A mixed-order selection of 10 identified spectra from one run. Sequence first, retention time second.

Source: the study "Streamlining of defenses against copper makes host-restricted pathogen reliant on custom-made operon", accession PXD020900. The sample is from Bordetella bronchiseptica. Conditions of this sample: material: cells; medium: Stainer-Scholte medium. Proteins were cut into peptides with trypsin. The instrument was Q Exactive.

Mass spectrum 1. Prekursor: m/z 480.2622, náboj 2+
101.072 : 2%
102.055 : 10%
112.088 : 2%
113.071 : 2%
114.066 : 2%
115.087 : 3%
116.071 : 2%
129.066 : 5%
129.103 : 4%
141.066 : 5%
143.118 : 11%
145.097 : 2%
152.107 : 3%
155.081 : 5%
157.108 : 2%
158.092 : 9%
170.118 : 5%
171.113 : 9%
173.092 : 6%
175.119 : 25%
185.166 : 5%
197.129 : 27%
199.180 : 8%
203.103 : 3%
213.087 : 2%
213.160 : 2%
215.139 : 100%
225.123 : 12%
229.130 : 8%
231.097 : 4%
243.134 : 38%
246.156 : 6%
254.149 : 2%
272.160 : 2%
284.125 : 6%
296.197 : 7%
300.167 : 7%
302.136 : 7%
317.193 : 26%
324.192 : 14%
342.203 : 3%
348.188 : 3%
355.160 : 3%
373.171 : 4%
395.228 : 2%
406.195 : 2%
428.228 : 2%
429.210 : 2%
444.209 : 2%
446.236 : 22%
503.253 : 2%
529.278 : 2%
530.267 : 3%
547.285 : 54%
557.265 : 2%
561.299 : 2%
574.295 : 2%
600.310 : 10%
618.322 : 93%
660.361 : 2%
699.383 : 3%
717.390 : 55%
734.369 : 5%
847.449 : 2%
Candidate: ELVATEAAR
Estimated confidence: near certain
Fragment ions: a2 at 215.139, y6 at 618.322, y7 at 717.390, y5 at 547.285, b2 at 243.134, y3 at 317.193, y1 at 175.119, y4 at 446.236, b3-H2O at 324.192, b2-H2O at 225.123, internal VA-CO at 143.118, y6-H2O at 600.310, a1 at 102.055, y1-NH3 at 158.092, internal VA at 171.113, y2-NH3 at 229.130, y3-NH3 at 300.167, internal ATE at 302.136, internal AT at 173.092, y2 at 246.156, internal ATE-H2O at 284.125, internal LV-CO at 185.166, internal AT-H2O at 155.081, internal ATEA at 373.171, internal TE at 231.097, y7-H2O at 699.383, internal TE-CO at 203.103, b3 at 342.203, internal LV at 213.160, y4-NH3 at 429.210, imm R-NH3 at 112.088, internal VAT-H2O at 254.149, internal VAT at 272.160, internal AT-CO at 145.097, y5-H2O at 529.278, internal TE-H2O at 213.087, b4-H2O at 395.228, y1-H2O at 157.108, y4-H2O at 428.228
tR = 60.3 min

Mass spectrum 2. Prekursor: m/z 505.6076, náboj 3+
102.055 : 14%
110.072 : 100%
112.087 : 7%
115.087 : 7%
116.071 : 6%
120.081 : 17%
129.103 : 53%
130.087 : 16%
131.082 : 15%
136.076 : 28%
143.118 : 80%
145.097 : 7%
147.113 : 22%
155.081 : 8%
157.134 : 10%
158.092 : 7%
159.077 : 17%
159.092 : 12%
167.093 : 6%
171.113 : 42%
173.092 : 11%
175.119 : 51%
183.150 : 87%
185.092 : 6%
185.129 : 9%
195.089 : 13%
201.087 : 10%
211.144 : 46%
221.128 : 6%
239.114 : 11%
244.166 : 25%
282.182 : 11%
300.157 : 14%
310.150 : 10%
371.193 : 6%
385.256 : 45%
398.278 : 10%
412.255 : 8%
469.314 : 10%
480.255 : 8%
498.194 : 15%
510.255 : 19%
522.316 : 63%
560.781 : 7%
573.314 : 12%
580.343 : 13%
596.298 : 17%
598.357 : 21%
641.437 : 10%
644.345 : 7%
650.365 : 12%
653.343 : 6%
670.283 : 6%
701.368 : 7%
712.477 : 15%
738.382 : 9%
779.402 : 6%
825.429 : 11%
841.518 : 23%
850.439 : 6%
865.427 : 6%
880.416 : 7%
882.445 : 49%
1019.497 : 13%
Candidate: LPIATHGSTDHPLR
Estimated confidence: near certain
Fragment ions: imm H at 110.072, a2 at 183.150, y4 at 522.316, y1 at 175.119, y8 at 882.445, b2 at 211.144, y3 at 385.256, y9++ at 510.255, y11++ at 596.298, internal HG at 195.089, y9 at 1019.497, internal AT at 173.092, internal TH at 239.114, internal PIA at 282.182, y7 at 825.429, internal ATH at 310.150, internal IA-CO at 157.134, internal IA at 185.129, internal AT-H2O at 155.081, internal AT-CO at 145.097, imm R-NH3 at 112.087, y1-NH3 at 158.092, y10++ at 560.781, y13++ at 701.368, internal HG-CO at 167.093
Likely interfering peptide: AVEAGLKVPK, charge 2, m/z 506.31; its peaks: y1 at 147.113, b2 at 171.113, y2 at 244.166, b3 at 300.157, b4 at 371.193, y6 at 641.437, y7 at 712.477, y8 at 841.518
tR = 63.2 min

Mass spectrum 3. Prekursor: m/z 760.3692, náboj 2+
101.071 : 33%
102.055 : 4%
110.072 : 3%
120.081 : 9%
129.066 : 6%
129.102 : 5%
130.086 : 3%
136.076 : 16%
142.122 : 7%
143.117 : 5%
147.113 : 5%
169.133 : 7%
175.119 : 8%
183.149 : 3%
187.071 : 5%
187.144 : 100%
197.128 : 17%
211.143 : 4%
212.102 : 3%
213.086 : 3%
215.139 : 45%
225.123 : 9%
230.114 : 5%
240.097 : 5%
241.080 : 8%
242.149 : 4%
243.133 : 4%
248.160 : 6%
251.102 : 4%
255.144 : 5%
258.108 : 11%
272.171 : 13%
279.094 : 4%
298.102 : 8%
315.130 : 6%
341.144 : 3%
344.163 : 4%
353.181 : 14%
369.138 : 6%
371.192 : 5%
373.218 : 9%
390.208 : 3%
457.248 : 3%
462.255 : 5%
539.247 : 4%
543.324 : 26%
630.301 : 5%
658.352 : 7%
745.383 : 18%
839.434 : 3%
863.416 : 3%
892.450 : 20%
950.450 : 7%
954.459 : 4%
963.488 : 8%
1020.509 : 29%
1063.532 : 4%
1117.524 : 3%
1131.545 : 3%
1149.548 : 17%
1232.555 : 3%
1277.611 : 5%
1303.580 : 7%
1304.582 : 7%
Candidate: EIQEGAFSDGITPR
Estimated confidence: near certain
Fragment ions: a2 at 215.139, imm Q at 101.071, y10 at 1020.509, y5 at 543.324, y8 at 892.450, y7 at 745.383, y11 at 1149.548, b3-H2O at 353.181, y2 at 272.171, internal QE at 258.108, y3 at 373.218, imm F at 120.081, b2-H2O at 225.123, y1 at 175.119, y9 at 963.488, y6 at 658.352, internal QEG at 315.130, internal GA at 129.066, internal QE-CO at 230.114, y2-NH3 at 255.144, internal QE-H2O at 240.097, b3 at 371.192, y12-H2O++ at 630.301, y12 at 1277.611, internal EG at 187.071, b5-H2O at 539.247, b2 at 243.133, a1 at 102.055, internal IQ at 242.149, y11-H2O at 1131.545
tR = 134.5 min

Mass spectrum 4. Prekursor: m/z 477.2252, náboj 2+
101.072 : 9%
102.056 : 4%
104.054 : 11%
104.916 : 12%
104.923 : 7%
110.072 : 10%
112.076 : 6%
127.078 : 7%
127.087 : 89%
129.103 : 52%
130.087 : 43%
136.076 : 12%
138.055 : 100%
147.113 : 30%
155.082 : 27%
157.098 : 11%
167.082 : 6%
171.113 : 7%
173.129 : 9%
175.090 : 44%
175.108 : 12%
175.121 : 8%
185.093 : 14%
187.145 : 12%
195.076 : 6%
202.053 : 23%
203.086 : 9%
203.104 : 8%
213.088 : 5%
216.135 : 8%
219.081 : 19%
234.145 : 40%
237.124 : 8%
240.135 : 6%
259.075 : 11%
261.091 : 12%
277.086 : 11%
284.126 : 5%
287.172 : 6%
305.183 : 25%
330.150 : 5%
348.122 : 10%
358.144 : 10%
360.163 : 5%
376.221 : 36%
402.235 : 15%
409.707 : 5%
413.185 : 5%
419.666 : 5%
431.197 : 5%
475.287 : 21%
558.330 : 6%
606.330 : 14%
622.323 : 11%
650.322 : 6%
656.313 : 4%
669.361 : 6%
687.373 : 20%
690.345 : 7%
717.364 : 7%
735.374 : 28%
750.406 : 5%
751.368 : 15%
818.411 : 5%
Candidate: AM(ox)EMVAASK
Estimated confidence: near certain
Fragment ions: y1-H2O at 129.103, y1-NH3 at 130.087, y2 at 234.145, y4 at 376.221, y1 at 147.113, y7 at 735.374, b2-CH4SO at 155.082, y3 at 305.183, y5 at 475.287, b2 at 219.081, y6 at 606.330, imm M at 104.054, b3 at 348.122, y2-H2O at 216.135, y7-H2O at 717.364, y3-H2O at 287.172, b3-CH4SO at 284.126, internal EMVA at 431.197, y8-CH4SO at 818.411, b7-CH4SO at 656.313, imm E at 102.056
tR = 34.5 min

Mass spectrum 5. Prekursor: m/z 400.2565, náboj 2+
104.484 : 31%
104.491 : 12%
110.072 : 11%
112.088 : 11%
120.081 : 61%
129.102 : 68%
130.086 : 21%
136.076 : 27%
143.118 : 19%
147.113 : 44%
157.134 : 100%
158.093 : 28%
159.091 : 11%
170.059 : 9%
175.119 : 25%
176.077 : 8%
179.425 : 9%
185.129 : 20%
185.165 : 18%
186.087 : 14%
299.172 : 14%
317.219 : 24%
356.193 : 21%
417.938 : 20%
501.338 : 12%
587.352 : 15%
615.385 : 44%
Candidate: ALNALGIK
Estimated confidence: near certain
Fragment ions: a2 at 157.134, y1-H2O at 129.102, y1 at 147.113, y6 at 615.385, y3 at 317.219, internal NALG at 356.193, y1-NH3 at 130.086, b2 at 185.129, b3 at 299.172, y5 at 501.338
tR = 98.0 min

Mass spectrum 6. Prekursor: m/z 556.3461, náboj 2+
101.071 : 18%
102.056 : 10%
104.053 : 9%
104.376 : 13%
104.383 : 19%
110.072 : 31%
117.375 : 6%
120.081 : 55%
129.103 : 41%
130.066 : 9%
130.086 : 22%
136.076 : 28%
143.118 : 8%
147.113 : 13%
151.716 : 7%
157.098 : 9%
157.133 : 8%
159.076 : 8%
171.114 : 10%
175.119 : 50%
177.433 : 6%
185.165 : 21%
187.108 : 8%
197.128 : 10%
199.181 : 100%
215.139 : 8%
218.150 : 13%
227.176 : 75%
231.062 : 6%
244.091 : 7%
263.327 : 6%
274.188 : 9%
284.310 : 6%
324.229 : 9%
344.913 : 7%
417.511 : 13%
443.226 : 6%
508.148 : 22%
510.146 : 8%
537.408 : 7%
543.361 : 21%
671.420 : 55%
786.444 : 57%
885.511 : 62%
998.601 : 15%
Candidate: ILVDQGLVVR
Estimated confidence: near certain
Fragment ions: a2 at 199.181, b2 at 227.176, y8 at 885.511, y7 at 786.444, y6 at 671.420, y1 at 175.119, y5 at 543.361, imm Q at 101.071, y9 at 998.601, internal GL at 171.114, y2 at 274.188, internal GL-CO at 143.118, internal DQ at 244.091
tR = 147.8 min

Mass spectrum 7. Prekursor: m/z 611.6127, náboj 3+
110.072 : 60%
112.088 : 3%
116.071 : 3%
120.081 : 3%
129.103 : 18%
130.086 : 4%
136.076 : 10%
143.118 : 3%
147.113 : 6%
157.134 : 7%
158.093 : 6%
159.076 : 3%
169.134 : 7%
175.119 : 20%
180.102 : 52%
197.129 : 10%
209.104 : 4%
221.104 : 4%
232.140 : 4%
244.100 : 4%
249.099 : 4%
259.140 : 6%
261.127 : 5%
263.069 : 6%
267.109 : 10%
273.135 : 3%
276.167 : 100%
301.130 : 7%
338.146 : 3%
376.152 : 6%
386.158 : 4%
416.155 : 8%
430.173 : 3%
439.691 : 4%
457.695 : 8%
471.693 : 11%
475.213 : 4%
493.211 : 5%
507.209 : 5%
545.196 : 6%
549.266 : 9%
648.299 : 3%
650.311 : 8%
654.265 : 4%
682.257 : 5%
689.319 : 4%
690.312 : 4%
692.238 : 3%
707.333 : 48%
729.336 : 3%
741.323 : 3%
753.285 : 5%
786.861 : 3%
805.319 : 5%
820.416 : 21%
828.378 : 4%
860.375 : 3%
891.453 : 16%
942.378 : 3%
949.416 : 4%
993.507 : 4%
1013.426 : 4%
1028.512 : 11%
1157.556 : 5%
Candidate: IM(ox)DYHEHAIGTGTDTR
Estimated confidence: near certain
Fragment ions: y2 at 276.167, imm H at 110.072, y7 at 707.333, y8 at 820.416, y1 at 175.119, y9 at 891.453, b7++ at 471.693, y10 at 1028.512, imm Y at 136.076, internal HE at 267.109, b2-CH4SO at 197.129, y5 at 549.266, y6 at 650.311, internal DYH at 416.155, internal YH at 301.130, internal DYHE at 545.196, b3 at 376.152, y2-NH3 at 259.140, internal M(ox)D at 263.069, y1-NH3 at 158.093, y11 at 1157.556, b2 at 261.127, b6 at 805.319, b8++ at 507.209, y15-CH4SO++ at 828.378, internal HE-H2O at 249.099, y4-NH3 at 475.213, internal HA at 209.104, y7-H2O at 689.319, y7-NH3 at 690.312, b8-CH4SO at 949.416, y14++ at 786.861, y13++ at 729.336, b6-CH4SO at 741.323, b7 at 942.378, internal GT at 159.076, imm R-NH3 at 112.088, y15++ at 860.375, internal YH-CO at 273.135, internal EHA at 338.146, internal YHE at 430.173
tR = 57.7 min

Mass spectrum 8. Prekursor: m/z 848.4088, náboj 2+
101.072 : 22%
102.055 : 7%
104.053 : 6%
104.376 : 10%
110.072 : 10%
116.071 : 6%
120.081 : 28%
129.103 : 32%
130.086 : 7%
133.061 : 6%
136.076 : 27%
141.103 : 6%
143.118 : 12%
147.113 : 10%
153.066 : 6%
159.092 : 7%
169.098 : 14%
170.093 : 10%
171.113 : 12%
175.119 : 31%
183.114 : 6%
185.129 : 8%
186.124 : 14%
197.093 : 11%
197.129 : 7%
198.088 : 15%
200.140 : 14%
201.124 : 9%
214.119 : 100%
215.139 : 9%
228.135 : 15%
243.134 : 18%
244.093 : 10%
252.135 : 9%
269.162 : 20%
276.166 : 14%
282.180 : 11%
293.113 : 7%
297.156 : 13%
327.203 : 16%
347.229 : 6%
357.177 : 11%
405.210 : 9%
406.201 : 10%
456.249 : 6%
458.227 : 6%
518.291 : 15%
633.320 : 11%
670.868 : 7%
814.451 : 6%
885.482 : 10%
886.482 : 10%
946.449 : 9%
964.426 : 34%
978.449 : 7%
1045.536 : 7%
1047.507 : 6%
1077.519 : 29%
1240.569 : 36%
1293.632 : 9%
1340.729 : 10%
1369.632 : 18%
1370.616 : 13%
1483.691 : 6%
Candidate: VNIEYIDSEDIETR
Estimated confidence: near certain
Fragment ions: b2 at 214.119, y10 at 1240.569, y8 at 964.426, y1 at 175.119, y9 at 1077.519, imm Y at 136.076, internal IE at 243.134, y11 at 1369.632, b3 at 327.203, y4 at 518.291, internal NI at 228.135, y2 at 276.166, a2 at 186.124, internal NI-CO at 200.140, y5 at 633.320, b2-NH3 at 197.093, internal NIE at 357.177, internal IEY at 406.201, y3 at 405.210, internal IE-CO at 215.139, internal EY at 293.113, imm E at 102.055, b4 at 456.249
tR = 159.5 min

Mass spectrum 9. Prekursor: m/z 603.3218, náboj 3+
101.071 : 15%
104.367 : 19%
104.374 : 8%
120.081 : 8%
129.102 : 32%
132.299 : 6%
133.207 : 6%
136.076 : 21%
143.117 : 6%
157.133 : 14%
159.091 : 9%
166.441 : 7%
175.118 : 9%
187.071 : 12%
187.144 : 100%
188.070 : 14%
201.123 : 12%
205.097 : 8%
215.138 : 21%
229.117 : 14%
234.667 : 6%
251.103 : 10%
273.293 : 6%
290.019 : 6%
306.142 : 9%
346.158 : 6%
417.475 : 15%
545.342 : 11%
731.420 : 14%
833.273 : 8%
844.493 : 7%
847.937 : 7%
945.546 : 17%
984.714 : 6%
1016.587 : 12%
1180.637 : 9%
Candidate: TLADLDYATLWELKR
Estimated confidence: near certain
Fragment ions: a2 at 187.144, imm Y at 136.076, b2 at 215.138, y7 at 945.546, y5 at 731.420, internal DL at 229.117, internal AD at 187.071, y8 at 1016.587, internal DL-CO at 201.123, y4 at 545.342, y1 at 175.118, imm W at 159.091, y6 at 844.493
tR = 186.7 min

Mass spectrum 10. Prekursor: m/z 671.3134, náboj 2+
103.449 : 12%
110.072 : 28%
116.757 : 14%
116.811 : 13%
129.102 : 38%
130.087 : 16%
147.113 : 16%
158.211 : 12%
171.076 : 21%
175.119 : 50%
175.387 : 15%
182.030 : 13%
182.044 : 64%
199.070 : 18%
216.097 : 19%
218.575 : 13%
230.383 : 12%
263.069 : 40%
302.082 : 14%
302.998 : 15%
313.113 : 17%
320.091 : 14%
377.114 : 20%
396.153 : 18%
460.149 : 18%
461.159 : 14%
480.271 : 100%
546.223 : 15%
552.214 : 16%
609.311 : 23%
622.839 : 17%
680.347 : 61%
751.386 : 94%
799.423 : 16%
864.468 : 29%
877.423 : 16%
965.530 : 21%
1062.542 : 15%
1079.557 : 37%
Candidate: DM(ox)GGTLAAEPAHR
Estimated confidence: near certain
Fragment ions: y4 at 480.271, y7 at 751.386, y6 at 680.347, y1 at 175.119, b2 at 263.069, y11 at 1079.557, y8 at 864.468, imm H at 110.072, y5 at 609.311, y9 at 965.530, b4 at 377.114, internal GGT at 216.097, b5-H2O at 460.149, b2-CH4SO at 199.070, b4-CH4SO at 313.113, y11-NH3 at 1062.542, b3-H2O at 302.082, b3 at 320.091
tR = 49.5 min